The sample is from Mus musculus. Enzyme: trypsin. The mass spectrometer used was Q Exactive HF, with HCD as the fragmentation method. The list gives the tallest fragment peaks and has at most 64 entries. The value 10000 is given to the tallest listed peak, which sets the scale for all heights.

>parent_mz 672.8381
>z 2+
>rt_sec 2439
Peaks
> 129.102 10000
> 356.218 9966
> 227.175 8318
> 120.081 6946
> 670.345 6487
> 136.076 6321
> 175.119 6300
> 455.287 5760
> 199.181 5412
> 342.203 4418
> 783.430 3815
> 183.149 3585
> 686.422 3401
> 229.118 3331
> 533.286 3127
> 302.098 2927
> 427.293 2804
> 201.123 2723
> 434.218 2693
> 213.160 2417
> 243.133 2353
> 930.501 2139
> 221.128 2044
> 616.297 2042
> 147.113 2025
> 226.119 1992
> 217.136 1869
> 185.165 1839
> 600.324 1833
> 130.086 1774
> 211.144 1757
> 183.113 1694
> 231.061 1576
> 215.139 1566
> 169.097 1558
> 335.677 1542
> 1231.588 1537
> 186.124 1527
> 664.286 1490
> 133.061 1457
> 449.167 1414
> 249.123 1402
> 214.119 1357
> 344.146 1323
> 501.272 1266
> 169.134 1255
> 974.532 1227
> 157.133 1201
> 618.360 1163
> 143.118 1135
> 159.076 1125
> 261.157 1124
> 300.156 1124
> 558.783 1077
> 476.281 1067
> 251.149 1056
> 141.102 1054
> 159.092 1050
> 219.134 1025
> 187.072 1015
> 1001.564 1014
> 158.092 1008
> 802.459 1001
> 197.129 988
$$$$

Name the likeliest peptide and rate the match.
IN(deam)DAFLHVMQR - high

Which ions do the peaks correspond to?
120.081 -> immonium F | 158.092 -> y1-NH3 | 175.119 -> y1 | 201.123 -> a2 | 229.118 -> b2 | 302.098 -> int(N(deam)DA) | 335.677 -> y5++ | 344.146 -> b3 | 434.218 -> y3 | 449.167 -> int(N(deam)DAF) | 501.272 -> y8++ | 533.286 -> y4 | 558.783 -> y9++ | 616.297 -> y10++ | 670.345 -> y5 | 783.430 -> y6 | 930.501 -> y7 | 1231.588 -> y10